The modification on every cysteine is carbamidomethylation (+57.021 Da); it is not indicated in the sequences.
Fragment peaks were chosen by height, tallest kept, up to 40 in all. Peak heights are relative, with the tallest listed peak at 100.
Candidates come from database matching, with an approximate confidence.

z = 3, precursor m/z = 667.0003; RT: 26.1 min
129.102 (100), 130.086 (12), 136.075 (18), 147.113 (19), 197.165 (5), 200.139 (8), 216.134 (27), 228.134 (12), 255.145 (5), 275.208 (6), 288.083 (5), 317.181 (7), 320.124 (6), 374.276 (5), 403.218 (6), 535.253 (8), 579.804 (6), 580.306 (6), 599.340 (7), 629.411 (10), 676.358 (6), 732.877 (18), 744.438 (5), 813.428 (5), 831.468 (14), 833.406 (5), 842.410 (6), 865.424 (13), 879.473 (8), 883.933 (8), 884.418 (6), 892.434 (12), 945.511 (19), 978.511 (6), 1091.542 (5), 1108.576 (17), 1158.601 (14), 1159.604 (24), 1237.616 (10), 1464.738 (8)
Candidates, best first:
1. SKTW(+31.99)NLEYNSDNRLVK (confidence 90%)
Mods: dioxidation on W4
Calculated mass: 1997.9807 Da
Bond coverage: 10 of 15
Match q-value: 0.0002
Neutral mass: 1997.979 Da
What each peak is:
m/z 129.102: y1-H2O+
m/z 130.086: y1-NH3+
m/z 136.075: immonium Y
m/z 147.113: y1+
m/z 200.139: int. NL-CO
m/z 216.134: b2+
m/z 228.134: int. NL
m/z 317.181: b3+
m/z 320.124: int. TW(+31.99)
m/z 535.253: b4+
m/z 629.411: y5+
m/z 732.877: y12++
m/z 744.438: y6+
m/z 831.468: y7+
m/z 892.434: y14++
m/z 945.511: y8+
m/z 1091.542: y9-NH3+
m/z 1108.576: y9+
m/z 1237.616: y10+
m/z 1464.738: y12+

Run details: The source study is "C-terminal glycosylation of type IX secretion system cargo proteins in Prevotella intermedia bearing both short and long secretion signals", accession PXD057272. The origin of the sample is Prevotella intermedia ATCC 25611 = DSM 20706. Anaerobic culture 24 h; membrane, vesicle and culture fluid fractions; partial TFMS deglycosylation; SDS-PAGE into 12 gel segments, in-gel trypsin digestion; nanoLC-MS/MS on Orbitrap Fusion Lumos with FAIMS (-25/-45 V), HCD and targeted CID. Sample conditions: strain: ATCC 25611; medium: brain-heart infusion and tryptic soy broth with hemin, vitamin K and cysteine; time: 24 h growth. Protease for the digest: trypsin. Spectra from Orbitrap Fusion Lumos.